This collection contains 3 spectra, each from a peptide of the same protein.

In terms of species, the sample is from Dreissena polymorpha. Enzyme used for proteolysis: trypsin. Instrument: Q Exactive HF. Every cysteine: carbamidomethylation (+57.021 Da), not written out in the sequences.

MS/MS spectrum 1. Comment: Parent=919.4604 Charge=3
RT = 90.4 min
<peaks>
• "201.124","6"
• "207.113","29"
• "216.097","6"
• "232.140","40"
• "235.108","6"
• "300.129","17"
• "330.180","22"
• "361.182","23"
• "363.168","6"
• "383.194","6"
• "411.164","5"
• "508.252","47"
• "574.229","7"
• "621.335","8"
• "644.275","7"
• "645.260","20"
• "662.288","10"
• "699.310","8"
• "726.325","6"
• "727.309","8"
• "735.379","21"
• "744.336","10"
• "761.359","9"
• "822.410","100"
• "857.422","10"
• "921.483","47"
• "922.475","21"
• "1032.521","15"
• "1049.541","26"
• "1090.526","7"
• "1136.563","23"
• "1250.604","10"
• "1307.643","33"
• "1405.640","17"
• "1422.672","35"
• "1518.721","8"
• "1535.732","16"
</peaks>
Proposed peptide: SFQNNAVIFSILDGNSQVSNLFEGR (firm, 99%)
Interpreted peaks:
m/z 822.410: y7
m/z 508.252: y4
m/z 921.483: y8
m/z 232.140: y2
m/z 1422.672: y13
m/z 1307.643: y12
m/z 207.113: a2
m/z 1049.541: y9
m/z 1136.563: y10
m/z 361.182: y3
m/z 735.379: y6
m/z 645.260: b6-17
m/z 1405.640: y13-17
m/z 300.129: internal NNA
m/z 1535.732: y14
m/z 1032.521: y9-17
m/z 662.288: b6
m/z 744.336: b7-17
m/z 1250.604: y11
m/z 857.422: b8-17
m/z 761.359: b7
m/z 1518.721: y14-17
m/z 621.335: y5
m/z 574.229: b5-17
m/z 1090.526: b10-18
m/z 644.275: b6-18
m/z 216.097: internal SQ
m/z 363.168: b3
m/z 235.108: b2
m/z 201.124: internal SI

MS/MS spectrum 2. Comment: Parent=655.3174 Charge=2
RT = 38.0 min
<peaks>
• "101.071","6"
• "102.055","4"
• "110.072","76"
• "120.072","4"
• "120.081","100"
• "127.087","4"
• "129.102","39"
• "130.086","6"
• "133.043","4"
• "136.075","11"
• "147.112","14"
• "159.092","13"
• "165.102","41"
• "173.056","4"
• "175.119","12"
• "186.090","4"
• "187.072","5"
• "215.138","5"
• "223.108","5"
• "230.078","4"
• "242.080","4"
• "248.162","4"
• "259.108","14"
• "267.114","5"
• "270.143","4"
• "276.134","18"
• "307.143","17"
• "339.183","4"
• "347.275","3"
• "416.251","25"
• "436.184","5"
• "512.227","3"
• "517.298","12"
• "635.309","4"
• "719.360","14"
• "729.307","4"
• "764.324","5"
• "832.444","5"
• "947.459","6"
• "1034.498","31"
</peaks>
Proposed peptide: FQSDLSDTPATK (firm, 99%)
Interpreted peaks:
m/z 120.081: imm(F)
m/z 129.102: y1-18
m/z 1034.498: y10
m/z 416.251: y4
m/z 276.134: b2
m/z 147.112: y1
m/z 719.360: y7
m/z 259.108: b2-17
m/z 517.298: y5
m/z 101.071: imm(Q)
m/z 130.086: y1-17
m/z 947.459: y9
m/z 832.444: y8
m/z 270.143: internal TPA
m/z 248.162: y2

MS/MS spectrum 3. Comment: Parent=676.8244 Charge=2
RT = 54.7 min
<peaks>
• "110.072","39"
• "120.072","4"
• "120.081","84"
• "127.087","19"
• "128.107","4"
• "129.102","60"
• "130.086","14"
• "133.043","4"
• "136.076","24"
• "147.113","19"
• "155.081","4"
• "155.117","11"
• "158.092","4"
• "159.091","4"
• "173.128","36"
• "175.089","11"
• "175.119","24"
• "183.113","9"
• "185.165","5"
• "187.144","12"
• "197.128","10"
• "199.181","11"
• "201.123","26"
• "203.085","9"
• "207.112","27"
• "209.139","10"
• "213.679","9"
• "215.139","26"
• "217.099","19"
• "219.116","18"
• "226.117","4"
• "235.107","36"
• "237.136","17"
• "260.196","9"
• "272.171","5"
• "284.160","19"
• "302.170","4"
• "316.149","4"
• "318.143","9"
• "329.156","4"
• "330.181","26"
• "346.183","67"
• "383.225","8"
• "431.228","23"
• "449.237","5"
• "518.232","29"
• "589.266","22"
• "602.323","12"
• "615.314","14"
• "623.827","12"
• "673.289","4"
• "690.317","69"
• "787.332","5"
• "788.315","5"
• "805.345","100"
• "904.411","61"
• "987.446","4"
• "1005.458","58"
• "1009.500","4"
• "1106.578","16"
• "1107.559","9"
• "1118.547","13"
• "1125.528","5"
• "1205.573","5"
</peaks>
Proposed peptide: FSLTVDTAGDGNR (firm, 99%)
Interpreted peaks:
m/z 805.345: y8
m/z 120.081: imm(F)
m/z 690.317: y7
m/z 346.183: y3
m/z 904.411: y9
m/z 1005.458: y10
m/z 235.107: b2
m/z 173.128: internal SL-28
m/z 518.232: y5
m/z 207.112: a2
m/z 330.181: b3-18
m/z 201.123: internal SL
m/z 215.139: internal LT
m/z 175.119: y1
m/z 431.228: b4-18
m/z 589.266: y6
m/z 217.099: b2-18
m/z 284.160: internal SLT-18
m/z 1118.547: y11
m/z 187.144: internal LT-28
m/z 197.128: internal LT-18
m/z 183.113: internal SL-18
m/z 788.315: y8-17
m/z 1205.573: y12
m/z 787.332: y8-18
m/z 449.237: b4
m/z 302.170: internal SLT
m/z 673.289: y7-17
m/z 158.092: y1-17
m/z 316.149: internal TVD
m/z 987.446: y10-18
m/z 329.156: y3-17

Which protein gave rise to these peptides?
Cadherin (DPMN_007529, A0A9D4MXI7).